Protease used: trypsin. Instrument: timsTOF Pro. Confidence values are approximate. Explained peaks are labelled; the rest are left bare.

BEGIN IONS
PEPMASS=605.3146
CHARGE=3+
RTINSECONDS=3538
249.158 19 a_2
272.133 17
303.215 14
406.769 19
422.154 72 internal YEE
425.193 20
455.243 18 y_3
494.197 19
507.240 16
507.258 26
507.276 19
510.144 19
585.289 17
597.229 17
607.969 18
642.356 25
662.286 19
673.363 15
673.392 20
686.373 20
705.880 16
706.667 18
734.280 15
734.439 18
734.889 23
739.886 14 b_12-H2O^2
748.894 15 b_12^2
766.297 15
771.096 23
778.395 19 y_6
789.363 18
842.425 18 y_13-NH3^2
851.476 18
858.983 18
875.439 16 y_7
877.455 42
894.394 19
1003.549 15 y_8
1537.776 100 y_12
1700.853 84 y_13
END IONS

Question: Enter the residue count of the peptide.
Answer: Length: 14 residues.

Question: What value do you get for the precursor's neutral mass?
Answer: Applying (m/z − 1.00728) × 3 yields 1812.922 Da.

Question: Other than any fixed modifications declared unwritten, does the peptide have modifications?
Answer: No, none.

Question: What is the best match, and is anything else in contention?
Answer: IYEEYIKPSVHHLW
ID confidence: 0.99
Other contenders: -

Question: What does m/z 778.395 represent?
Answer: The peak at m/z 778.395 belongs to y_6, i.e. the last 6 residues (SVHHLW), charge 1+.

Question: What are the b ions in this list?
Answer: b12.

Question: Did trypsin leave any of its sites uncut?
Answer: None were missed.